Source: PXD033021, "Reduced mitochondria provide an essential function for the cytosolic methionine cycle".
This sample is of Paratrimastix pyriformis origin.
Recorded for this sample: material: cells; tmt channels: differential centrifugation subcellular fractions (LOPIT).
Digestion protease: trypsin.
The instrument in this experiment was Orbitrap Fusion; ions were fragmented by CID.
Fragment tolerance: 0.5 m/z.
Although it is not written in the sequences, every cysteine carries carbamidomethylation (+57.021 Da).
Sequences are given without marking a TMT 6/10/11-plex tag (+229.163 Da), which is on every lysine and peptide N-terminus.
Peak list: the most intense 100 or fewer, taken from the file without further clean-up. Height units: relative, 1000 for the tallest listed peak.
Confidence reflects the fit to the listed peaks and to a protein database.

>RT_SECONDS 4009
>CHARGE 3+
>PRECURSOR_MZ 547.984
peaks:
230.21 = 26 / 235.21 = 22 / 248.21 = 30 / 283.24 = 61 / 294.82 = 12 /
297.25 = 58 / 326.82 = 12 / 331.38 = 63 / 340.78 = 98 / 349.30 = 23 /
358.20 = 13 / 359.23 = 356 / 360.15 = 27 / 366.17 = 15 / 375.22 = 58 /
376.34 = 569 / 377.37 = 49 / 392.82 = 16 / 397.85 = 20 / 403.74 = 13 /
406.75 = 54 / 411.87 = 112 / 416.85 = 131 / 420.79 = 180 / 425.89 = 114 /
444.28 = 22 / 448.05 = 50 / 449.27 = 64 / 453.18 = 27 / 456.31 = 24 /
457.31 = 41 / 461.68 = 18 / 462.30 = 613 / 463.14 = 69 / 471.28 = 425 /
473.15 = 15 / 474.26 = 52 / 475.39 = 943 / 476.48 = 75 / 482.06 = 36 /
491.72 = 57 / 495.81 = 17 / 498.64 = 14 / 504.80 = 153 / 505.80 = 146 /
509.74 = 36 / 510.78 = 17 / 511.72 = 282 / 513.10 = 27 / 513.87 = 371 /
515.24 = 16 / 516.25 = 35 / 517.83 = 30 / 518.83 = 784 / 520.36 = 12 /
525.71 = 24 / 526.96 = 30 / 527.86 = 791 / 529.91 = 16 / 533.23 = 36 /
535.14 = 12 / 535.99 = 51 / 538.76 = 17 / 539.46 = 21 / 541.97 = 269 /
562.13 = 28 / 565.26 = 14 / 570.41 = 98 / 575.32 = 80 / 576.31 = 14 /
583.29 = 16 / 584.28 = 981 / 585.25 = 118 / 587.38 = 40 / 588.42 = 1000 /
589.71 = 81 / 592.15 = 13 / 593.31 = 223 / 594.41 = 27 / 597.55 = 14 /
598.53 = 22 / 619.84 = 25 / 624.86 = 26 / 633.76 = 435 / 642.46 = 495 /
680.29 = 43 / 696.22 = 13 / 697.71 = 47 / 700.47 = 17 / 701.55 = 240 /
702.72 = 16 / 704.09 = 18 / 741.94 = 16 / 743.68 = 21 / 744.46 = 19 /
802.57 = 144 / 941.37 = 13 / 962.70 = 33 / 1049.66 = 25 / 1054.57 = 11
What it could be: {"EPHSCTILVK": 0.99}
PTMs: only the fixed ones; Formula: C67[13C]8H126N16[15N]2O20S; Bonds covered: 9 of 9; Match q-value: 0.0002; Measured neutral mass: 1640.930 Da; Residues the ladder does not order: none
Assigned peaks: y1+ = 376.34, y2+ = 475.39, y3+ = 588.42, y4+ = 701.55, y5+ = 802.57, y6+ = 962.70, y6++ = 482.06, y7+ = 1049.66, y9++ = 642.46, b1+ = 359.23, b2+ = 456.31, b3+ = 593.31, b4+ = 680.29, b4++ = 340.78, b5++ = 420.79, b6++ = 471.28, b7+ = 1054.57, b7++ = 527.86, b8++ = 584.28, b9++ = 633.76, y2-H2O+ = 457.31, y3-H2O+ = 570.41, b5-H2O++ = 411.87, b6-H2O++ = 462.30, b7-H2O++ = 518.83, precursor-H2O+++ = 541.97, b1+ 13C = 360.15, y1+ 13C = 377.37, y2+ 13C = 476.48, b3+ 13C = 594.41, y4+ 13C = 702.72